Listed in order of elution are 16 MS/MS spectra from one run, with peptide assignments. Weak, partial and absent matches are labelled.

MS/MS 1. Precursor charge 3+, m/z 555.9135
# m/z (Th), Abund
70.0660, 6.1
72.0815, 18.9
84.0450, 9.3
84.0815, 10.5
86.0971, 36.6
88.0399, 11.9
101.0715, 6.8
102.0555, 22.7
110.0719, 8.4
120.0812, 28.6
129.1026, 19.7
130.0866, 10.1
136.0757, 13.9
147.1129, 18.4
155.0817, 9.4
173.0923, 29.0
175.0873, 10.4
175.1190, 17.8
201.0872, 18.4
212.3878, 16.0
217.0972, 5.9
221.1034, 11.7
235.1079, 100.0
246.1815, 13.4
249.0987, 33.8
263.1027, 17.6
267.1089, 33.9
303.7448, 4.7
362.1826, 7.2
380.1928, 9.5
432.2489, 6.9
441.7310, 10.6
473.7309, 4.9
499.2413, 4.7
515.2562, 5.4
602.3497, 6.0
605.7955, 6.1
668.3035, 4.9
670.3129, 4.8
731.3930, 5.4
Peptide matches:
1. DFENVDAGM(ox)RPNER | high, 90%
Fragment ions:
70.0660	imm. P
72.0815	imm. V
84.0450	imm. E-H2O
88.0399	a1
102.0555	imm. E
120.0812	imm. F
175.1190	y1
235.1079	a2
263.1027	b2
441.7310	y8-CH4SO²⁺
473.7309	y8²⁺
515.2562	y4

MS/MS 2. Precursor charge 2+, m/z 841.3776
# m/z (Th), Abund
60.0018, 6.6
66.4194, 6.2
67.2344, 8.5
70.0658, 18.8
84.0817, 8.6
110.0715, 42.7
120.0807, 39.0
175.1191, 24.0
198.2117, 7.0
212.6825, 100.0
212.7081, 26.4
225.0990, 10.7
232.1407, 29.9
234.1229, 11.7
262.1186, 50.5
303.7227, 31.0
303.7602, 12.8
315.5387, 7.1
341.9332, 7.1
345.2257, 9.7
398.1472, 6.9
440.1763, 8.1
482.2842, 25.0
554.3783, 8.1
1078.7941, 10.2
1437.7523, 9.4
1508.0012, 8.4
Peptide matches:
1. FNFSHGDHEEHLGR | high, 90%
Fragment ions:
110.0715	imm. H
120.0807	imm. F
175.1191	y1
225.0990	internal SH
232.1407	y2
234.1229	a2
262.1186	b2
345.2257	y3
482.2842	y4

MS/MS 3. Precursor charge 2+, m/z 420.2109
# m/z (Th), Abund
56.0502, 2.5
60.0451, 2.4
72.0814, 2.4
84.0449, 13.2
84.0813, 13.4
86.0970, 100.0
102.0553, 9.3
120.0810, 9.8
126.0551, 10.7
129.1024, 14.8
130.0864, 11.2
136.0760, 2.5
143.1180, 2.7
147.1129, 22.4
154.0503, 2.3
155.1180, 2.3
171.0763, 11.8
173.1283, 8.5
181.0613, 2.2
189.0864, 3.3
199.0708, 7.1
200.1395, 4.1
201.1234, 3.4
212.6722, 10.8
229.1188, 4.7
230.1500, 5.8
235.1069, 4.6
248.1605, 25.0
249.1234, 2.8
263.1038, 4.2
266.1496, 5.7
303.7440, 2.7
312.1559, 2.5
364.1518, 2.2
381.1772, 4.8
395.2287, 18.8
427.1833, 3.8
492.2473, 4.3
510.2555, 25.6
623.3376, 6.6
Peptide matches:
1. ESLDFTK | very high, 99%
Fragment ions:
60.0451	imm. S
84.0449	imm. E-H2O
84.0813	imm. K-NH3
86.0970	imm. L/I
102.0553	a1
120.0810	imm. F
129.1024	y1-H2O
130.0864	y1-NH3
147.1129	y1
173.1283	internal SL-CO
189.0864	a2
199.0708	b2-H2O
201.1234	internal SL
229.1188	internal LD
230.1500	y2-H2O
235.1069	internal DF-CO
248.1605	y2
249.1234	internal FT
263.1038	internal DF
312.1559	b3-H2O
364.1518	internal DFT
395.2287	y3
427.1833	b4-H2O
492.2473	y4-H2O
510.2555	y4
623.3376	y5

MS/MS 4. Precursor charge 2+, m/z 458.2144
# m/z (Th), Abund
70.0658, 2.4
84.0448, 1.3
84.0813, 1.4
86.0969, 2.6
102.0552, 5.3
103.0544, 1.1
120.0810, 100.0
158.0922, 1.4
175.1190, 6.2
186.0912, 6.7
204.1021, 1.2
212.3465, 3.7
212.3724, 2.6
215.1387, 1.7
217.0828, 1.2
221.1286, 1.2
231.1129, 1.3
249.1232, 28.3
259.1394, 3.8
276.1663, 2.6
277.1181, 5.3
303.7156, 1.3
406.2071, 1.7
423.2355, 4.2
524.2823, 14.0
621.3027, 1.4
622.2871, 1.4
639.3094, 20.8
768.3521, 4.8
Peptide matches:
1. FEDTFTR | very high, 99%
Fragment ions:
84.0448	imm. E-H2O
102.0552	imm. E
120.0810	imm. F
158.0922	y1-NH3
175.1190	y1
217.0828	internal DT
249.1232	a2
259.1394	y2-NH3
276.1663	y2
277.1181	b2
406.2071	y3-NH3
423.2355	y3
524.2823	y4
621.3027	y5-H2O
622.2871	y5-NH3
639.3094	y5
768.3521	y6

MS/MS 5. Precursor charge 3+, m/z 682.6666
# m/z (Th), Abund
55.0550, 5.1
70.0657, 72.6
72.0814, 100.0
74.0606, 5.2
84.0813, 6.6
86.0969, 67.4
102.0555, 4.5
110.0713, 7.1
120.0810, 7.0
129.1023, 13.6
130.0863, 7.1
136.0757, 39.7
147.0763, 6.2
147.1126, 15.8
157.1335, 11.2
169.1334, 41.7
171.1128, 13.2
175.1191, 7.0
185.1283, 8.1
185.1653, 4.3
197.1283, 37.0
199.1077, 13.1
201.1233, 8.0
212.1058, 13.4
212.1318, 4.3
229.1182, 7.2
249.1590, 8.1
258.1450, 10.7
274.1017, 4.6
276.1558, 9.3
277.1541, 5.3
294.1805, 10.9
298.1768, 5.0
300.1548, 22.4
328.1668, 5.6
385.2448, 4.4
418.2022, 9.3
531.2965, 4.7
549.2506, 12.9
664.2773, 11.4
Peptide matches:
1. VPVMIGHGESVYIDTGDEK | high, 90%
Fragment ions:
70.0657	imm. P
72.0814	imm. V
74.0606	y1²⁺
84.0813	imm. K-NH3
86.0969	imm. L/I
102.0555	imm. E
110.0713	imm. H
129.1023	y1-H2O
130.0863	y1-NH3
136.0757	imm. Y
147.1126	y1
169.1334	a2
171.1128	internal IG
197.1283	b2
201.1233	internal ID-CO
229.1182	internal ID
249.1590	internal YI-CO
258.1450	y2-H2O
274.1017	internal GES
276.1558	y2
277.1541	internal YI
328.1668	internal PVM
549.2506	y5
664.2773	y6

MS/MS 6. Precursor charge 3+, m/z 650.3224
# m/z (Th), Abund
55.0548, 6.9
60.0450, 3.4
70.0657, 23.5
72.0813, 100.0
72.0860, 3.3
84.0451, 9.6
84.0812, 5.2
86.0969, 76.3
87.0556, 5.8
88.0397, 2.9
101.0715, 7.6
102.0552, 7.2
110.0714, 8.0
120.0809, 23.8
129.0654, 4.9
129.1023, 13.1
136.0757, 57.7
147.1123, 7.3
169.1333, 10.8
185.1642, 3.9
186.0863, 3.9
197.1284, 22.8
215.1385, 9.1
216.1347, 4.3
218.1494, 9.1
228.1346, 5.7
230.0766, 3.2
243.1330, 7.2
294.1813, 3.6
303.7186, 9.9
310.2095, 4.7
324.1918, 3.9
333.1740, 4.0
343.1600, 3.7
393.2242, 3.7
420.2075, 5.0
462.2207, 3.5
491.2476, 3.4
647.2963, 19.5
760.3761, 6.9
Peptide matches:
1. EIVENLNDYVIGQEDAK | high, 90%
Fragment ions:
72.0813	imm. V
84.0451	imm. E-H2O
84.0812	imm. K-NH3
86.0969	imm. L/I
87.0556	imm. N
88.0397	imm. D
101.0715	imm. Q
102.0552	a1
129.1023	y1-H2O
136.0757	imm. Y
147.1123	y1
186.0863	internal GQ
215.1385	a2
218.1494	y2
228.1346	internal NL
230.0766	internal ND
243.1330	b2
324.1918	b3-H2O
333.1740	y3
343.1600	internal VEN
462.2207	y4
491.2476	internal DYVI
647.2963	y6
760.3761	y7

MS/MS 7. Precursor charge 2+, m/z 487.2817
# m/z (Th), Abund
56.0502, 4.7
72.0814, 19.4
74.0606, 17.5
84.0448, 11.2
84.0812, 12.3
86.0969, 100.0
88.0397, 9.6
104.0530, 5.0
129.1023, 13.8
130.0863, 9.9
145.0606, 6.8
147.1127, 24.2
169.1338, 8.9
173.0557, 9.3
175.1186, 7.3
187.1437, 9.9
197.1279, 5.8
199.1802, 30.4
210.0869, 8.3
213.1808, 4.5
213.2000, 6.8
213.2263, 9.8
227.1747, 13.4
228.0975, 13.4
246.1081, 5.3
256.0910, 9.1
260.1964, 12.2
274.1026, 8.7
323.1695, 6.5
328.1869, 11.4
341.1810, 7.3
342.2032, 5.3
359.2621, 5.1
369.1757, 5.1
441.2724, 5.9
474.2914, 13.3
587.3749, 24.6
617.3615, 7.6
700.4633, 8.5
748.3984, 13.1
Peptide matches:
1. DGTLIDVIK | very high, 99%
Fragment ions:
72.0814	imm. V
74.0606	imm. T
84.0812	imm. K-NH3
86.0969	imm. L/I
88.0397	a1
129.1023	y1-H2O
130.0863	y1-NH3
145.0606	a2
147.1127	y1
173.0557	b2
199.1802	internal LI-CO
227.1747	internal LI
246.1081	a3
256.0910	b3-H2O
260.1964	y2
274.1026	b3
328.1869	internal IDV
342.2032	internal LID
359.2621	y3
369.1757	b4-H2O
441.2724	internal LIDV
474.2914	y4
587.3749	y5
700.4633	y6

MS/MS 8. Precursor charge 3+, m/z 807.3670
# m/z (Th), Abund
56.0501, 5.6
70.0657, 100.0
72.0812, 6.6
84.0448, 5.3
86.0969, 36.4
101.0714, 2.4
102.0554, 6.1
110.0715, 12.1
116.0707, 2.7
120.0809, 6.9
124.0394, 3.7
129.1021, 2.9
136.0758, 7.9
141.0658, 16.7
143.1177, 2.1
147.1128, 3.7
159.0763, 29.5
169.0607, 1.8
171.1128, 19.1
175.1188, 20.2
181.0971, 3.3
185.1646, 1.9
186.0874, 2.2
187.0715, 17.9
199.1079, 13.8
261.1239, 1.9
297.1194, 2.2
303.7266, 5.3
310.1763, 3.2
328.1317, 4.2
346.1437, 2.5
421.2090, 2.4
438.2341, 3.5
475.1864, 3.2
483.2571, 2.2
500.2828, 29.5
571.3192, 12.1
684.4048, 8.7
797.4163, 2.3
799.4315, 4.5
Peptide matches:
1. GEPTM(ox)ELNDHGNYFDLAPLDR | high, 90%
Fragment ions:
70.0657	imm. P
84.0448	imm. E-H2O
86.0969	imm. L/I
102.0554	imm. E
110.0715	imm. H
120.0809	imm. F
136.0758	imm. Y
159.0763	a2
169.0607	b2-H2O
171.1128	internal PT-CO
175.1188	y1
181.0971	internal PT-H2O
187.0715	b2
199.1079	internal PT
328.1317	internal PTM(ox)-H2O
346.1437	internal PTM(ox)
475.1864	internal EPTM(ox)
483.2571	y4-NH3
500.2828	y4
571.3192	y5
684.4048	y6
799.4315	y7

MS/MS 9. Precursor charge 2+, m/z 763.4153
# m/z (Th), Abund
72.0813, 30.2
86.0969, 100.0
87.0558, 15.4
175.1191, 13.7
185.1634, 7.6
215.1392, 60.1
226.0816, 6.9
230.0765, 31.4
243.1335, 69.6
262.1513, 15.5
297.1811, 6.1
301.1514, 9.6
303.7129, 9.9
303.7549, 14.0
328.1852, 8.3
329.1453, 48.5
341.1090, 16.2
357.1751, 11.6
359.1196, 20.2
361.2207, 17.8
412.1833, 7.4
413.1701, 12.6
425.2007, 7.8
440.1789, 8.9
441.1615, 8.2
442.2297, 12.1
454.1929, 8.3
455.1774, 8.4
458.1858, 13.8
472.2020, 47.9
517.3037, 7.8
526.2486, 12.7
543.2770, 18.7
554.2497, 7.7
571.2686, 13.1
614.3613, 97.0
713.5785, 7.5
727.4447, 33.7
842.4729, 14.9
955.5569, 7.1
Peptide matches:
1. LENDVIDLPGVVSR | very high, 99%
Fragment ions:
72.0813	imm. V
86.0969	imm. L/I
87.0558	imm. N
175.1191	y1
215.1392	a2
230.0765	internal ND
243.1335	b2
262.1513	y2
328.1852	internal DVI
329.1453	internal NDV
341.1090	internal END-H2O
357.1751	b3
359.1196	internal END
361.2207	y3
442.2297	internal NDVI
454.1929	b4-H2O
455.1774	b4-NH3
458.1858	internal ENDV
472.2020	b4
517.3037	y5
543.2770	a5
554.2497	b5-NH3
571.2686	b5
614.3613	y6
727.4447	y7
842.4729	y8
955.5569	y9

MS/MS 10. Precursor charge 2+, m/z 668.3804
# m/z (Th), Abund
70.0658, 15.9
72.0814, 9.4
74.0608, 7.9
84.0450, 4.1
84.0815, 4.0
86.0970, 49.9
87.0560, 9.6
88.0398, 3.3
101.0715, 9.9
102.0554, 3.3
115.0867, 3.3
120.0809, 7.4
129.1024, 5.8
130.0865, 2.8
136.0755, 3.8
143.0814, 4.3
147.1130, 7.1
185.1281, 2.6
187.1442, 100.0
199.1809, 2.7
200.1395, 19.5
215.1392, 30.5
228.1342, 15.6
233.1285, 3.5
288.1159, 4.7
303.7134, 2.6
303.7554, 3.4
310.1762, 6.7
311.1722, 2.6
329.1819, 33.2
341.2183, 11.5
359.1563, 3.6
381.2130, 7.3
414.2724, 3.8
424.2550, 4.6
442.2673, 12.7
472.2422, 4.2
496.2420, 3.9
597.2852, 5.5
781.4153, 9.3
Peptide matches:
1. TINLILATDAYK | very high, 99%
Fragment ions:
74.0608	a1
84.0815	imm. K-NH3
86.0970	imm. L/I
87.0560	imm. N
88.0398	imm. D
129.1024	y1-H2O
130.0865	y1-NH3
136.0755	imm. Y
147.1130	y1
185.1281	internal LA
187.1442	a2
200.1395	internal IN-CO
215.1392	b2
228.1342	internal IN
310.1762	y2
311.1722	b3-H2O
329.1819	b3
341.2183	internal INL
359.1563	internal ATDA
381.2130	y3
414.2724	a4
424.2550	b4-H2O
442.2673	b4
496.2420	y4
597.2852	y5
781.4153	y7

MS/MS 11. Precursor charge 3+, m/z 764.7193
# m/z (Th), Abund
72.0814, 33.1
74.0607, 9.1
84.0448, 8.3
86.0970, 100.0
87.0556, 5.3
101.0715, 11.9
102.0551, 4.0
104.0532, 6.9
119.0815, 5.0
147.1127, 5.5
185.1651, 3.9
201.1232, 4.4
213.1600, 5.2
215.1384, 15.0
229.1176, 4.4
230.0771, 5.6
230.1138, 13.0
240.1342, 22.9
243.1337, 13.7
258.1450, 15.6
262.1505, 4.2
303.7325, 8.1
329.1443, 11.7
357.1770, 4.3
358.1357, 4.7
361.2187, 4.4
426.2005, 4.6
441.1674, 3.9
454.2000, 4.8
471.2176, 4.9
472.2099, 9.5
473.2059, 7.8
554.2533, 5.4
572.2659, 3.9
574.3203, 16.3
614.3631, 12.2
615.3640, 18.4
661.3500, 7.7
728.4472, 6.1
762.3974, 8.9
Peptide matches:
1. GSIMTLGDNALTQVETSPSGSVK | low, 60%
Fragment ions:
72.0814	imm. V
74.0607	y1²⁺
84.0448	imm. E-H2O
86.0970	imm. L/I
87.0556	imm. N
101.0715	imm. Q
102.0551	imm. E
104.0532	imm. M
147.1127	y1
201.1232	internal SI
215.1384	internal TL
229.1176	internal VE
230.0771	internal DN
230.1138	internal TQ
240.1342	b3-H2O
258.1450	b3
329.1443	internal SPSG
357.1770	internal QVE
358.1357	internal GDNA
574.3203	y6
661.3500	y7
762.3974	y8

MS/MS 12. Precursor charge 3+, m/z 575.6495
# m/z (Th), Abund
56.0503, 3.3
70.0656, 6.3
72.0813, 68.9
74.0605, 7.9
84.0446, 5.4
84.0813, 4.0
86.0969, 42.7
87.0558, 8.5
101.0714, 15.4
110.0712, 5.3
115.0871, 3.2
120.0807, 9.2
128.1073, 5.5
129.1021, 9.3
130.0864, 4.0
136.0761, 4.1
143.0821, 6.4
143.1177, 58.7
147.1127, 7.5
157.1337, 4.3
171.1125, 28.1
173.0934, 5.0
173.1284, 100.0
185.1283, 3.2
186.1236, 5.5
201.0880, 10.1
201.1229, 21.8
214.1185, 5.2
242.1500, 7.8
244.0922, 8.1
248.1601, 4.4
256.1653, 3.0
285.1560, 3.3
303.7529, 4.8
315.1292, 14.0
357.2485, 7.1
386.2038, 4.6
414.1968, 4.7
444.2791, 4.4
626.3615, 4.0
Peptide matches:
1. TVAENVAFALQHSPLK | high, 90%
Fragment ions:
70.0656	imm. P
72.0813	imm. V
74.0605	y1²⁺
84.0446	imm. E-H2O
84.0813	imm. K-NH3
86.0969	imm. L/I
87.0558	imm. N
101.0714	imm. Q
110.0712	imm. H
120.0807	imm. F
129.1021	y1-H2O
130.0864	y1-NH3
143.1177	internal VA-CO
147.1127	y1
157.1337	internal AL-CO
171.1125	internal VA
173.0934	internal AE-CO
173.1284	a2
185.1283	internal AL
186.1236	internal NV-CO
201.0880	internal AE
201.1229	b2
214.1185	internal NV
242.1500	internal LQ
244.0922	internal EN
285.1560	internal NVA
315.1292	internal AEN
357.2485	y3
414.1968	internal VAEN
444.2791	y4

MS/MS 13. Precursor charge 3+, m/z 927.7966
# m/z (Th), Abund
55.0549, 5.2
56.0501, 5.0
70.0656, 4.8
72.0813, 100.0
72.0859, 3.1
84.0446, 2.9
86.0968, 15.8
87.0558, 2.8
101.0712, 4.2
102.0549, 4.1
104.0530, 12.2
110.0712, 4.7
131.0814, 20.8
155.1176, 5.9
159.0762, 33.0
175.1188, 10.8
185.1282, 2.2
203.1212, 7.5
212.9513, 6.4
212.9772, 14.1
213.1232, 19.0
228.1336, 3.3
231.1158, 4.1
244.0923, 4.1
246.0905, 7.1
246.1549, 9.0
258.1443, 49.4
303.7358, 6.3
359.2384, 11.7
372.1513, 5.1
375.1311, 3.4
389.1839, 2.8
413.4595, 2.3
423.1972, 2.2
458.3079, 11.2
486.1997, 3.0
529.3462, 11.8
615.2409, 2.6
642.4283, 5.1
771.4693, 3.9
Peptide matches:
1. SAVMNEQINLGHDLTEEEELAVLAR | high, 90%
Fragment ions:
72.0813	imm. V
84.0446	imm. E-H2O
86.0968	imm. L/I
87.0558	imm. N
101.0712	imm. Q
102.0549	imm. E
104.0530	imm. M
110.0712	imm. H
131.0814	a2
159.0762	b2
175.1188	y1
185.1282	internal LA
203.1212	internal VM-CO
228.1336	internal IN
231.1158	internal VM
244.0923	internal NE
246.0905	internal MN
246.1549	y2
258.1443	b3
359.2384	y3
372.1513	internal NEQ
375.1311	internal MNE
389.1839	b4
423.1972	internal LGHD
458.3079	y4
486.1997	b5-NH3
529.3462	y5
615.2409	b6-NH3
642.4283	y6
771.4693	y7

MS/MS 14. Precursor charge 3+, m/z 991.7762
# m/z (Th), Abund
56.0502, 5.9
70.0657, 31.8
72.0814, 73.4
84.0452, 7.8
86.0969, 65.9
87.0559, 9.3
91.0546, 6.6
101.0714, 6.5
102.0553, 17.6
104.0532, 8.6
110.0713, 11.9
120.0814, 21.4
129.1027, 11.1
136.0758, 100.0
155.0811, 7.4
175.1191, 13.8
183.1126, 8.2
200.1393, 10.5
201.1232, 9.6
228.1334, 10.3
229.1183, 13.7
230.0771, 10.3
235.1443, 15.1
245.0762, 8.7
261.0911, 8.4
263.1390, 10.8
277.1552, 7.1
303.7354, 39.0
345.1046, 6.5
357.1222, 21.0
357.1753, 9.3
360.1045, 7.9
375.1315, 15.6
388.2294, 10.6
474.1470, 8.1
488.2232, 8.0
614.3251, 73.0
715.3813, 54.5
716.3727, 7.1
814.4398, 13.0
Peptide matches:
1. EMNLEASMEFLNDDEYVEVTPENVR | high, 90%
Fragment ions:
70.0657	imm. P
72.0814	imm. V
84.0452	imm. E-H2O
86.0969	imm. L/I
87.0559	imm. N
102.0553	a1
104.0532	imm. M
120.0814	imm. F
136.0758	imm. Y
175.1191	y1
183.1126	internal VT-H2O
200.1393	internal NL-CO
201.1232	internal VT
228.1334	internal NL
229.1183	internal VE
230.0771	internal ND
235.1443	internal YV-CO
245.0762	internal DE
261.0911	b2
263.1390	internal YV
345.1046	internal NDD
357.1222	b3-H2O
357.1753	internal NLE
360.1045	internal DDE
375.1315	b3
388.2294	y3
474.1470	internal NDDE
488.2232	b4
614.3251	y5
715.3813	y6
814.4398	y7

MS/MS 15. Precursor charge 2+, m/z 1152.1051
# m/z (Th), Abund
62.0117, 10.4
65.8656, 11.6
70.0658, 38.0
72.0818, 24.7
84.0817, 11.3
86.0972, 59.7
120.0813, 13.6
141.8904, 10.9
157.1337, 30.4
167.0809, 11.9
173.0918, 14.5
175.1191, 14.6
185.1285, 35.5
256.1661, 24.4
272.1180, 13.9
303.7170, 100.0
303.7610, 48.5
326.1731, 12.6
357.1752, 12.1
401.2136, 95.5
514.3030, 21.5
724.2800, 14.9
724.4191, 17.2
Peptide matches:
1. TALGGEETLSTIQLDFLLPER | low, 60%
Fragment ions:
70.0658	imm. P
86.0972	imm. L/I
120.0813	imm. F
173.0918	b2
175.1191	y1
357.1752	internal QLD
401.2136	y3
514.3030	y4

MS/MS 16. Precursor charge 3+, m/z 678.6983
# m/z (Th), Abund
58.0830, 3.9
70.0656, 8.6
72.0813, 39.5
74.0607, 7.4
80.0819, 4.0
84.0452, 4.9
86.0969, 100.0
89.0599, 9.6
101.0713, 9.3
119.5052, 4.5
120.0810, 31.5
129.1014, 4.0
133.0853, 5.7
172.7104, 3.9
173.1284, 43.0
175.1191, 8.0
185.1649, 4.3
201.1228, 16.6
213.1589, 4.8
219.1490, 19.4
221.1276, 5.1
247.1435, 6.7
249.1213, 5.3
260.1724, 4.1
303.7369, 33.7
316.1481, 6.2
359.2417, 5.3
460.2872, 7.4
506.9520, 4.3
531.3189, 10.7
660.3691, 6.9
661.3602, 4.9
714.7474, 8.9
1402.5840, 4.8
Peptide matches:
1. TVDLDAEGVILTFEATAIR | high, 90%
Fragment ions:
72.0813	imm. V
74.0607	a1
84.0452	imm. E-H2O
86.0969	imm. L/I
120.0810	imm. F
173.1284	a2
175.1191	y1
185.1649	internal VI-CO
201.1228	b2
213.1589	internal VI
221.1276	internal TF-CO
249.1213	internal TF
316.1481	b3
359.2417	y3
460.2872	y4
531.3189	y5
660.3691	y6

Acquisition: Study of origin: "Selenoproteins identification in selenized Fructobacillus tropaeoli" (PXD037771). The specimen is from Fructobacillus tropaeoli. Sample conditions: strain: CRL 2034; material: cell-free extract; medium: MRSf; time: 24 h growth; extract: size-exclusion chromatography selenium peak fraction, trypsin digest. Protease used: trypsin. Instrument used: Q Exactive HF. Fragmentation used: HCD.